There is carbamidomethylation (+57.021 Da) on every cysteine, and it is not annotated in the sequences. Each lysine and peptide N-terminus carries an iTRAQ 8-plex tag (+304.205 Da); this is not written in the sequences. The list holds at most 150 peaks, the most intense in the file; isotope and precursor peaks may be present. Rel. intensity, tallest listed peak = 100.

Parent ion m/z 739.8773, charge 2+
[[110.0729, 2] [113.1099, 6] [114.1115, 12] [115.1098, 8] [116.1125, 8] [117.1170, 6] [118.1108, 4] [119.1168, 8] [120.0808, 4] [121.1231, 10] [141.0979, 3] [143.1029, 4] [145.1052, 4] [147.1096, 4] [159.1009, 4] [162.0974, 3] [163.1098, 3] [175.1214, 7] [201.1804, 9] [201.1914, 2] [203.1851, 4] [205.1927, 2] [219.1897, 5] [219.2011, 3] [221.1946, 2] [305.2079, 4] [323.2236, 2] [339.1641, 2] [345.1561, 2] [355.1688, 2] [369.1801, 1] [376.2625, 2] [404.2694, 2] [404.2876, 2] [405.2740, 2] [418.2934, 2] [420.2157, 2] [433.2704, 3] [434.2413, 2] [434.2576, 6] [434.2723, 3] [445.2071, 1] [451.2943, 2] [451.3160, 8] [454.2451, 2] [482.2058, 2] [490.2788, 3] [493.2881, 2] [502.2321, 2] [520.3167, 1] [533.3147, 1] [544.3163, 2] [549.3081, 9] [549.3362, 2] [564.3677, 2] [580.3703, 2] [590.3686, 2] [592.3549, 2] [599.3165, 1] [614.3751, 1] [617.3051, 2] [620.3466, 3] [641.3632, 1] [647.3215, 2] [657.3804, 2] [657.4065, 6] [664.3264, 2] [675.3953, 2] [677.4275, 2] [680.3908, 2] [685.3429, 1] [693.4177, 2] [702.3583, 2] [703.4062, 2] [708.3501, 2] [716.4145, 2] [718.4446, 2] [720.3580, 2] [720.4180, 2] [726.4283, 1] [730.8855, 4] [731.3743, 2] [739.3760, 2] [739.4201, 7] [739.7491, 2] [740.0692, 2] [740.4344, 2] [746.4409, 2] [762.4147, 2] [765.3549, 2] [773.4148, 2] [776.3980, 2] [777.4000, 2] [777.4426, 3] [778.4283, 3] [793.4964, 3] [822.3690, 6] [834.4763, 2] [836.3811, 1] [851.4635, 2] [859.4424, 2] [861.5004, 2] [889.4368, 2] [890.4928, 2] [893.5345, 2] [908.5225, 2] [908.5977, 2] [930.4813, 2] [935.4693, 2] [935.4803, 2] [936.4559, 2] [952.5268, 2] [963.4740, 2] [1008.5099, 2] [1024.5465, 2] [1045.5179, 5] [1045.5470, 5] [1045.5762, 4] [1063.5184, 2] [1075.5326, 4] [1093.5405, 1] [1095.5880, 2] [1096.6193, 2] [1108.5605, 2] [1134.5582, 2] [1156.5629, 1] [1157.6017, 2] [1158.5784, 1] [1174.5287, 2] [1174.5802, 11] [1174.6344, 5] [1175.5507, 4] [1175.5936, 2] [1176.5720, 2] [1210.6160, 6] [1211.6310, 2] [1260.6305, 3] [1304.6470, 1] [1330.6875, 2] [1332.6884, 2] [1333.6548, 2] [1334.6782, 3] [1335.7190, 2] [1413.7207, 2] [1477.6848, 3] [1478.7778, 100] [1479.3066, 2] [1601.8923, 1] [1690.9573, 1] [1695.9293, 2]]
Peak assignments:
m/z 113.11: reporter ion
m/z 114.11: reporter ion
m/z 115.11: reporter ion
m/z 116.11: reporter ion
m/z 117.12: reporter ion
m/z 118.11: reporter ion
m/z 119.12: reporter ion
m/z 175.12: y1
m/z 434.26: b1
m/z 544.32: y5
m/z 592.35: a2
m/z 620.35: b2
m/z 657.41: y6
m/z 730.89: precursor-H2O 2+
m/z 731.37: precursor-NH3 2+
m/z 822.37: b4
m/z 859.44: y8
m/z 935.48: b5
m/z 1045.52: b6-H2O
m/z 1045.55: y9
m/z 1063.52: b6
m/z 1134.56: b7
m/z 1304.65: b9
m/z 1478.78: precursor
Call: EWSDLQAVAR
Chance of being right: 90%
Modifications: only the fixed ones | Calculated monoisotopic mass: 1477.7832 Da | Bonds covered: 7 of 9 | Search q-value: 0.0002 | Stretches of unproven order: S3-D4, V8-A9

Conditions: Taxonomy: Arachis hypogaea. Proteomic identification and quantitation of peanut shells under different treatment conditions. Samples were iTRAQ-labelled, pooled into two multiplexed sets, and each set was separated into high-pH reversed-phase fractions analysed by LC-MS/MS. Conditions of this sample: run type: fraction series; material: shell; extract: high-pH reversed-phase peptide fraction; itraq channels: mixed treatment conditions. The protease used was trypsin. Which instrument? TripleTOF 5600.